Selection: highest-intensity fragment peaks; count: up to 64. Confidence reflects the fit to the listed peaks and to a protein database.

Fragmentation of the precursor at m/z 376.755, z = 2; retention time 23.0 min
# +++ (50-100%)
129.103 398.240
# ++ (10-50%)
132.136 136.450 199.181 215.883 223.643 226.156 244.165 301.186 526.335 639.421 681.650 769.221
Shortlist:
- IIKPGPK: 0.50
- ILKPGPK: 0.50
Fragment ions, assuming the first:
129.103: y1-H2O
199.181: a2
226.156: y2-H2O
244.165: y2
301.186: y3
398.240: y4
526.335: y5
639.421: y6

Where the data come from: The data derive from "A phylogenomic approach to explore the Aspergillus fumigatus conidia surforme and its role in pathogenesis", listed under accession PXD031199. Sample details: material: conidial surface peptides (trypsin shaving); medium: potato dextrose agar. Protein digestion was performed with trypsin. Acquisition instrument: Q Exactive HF.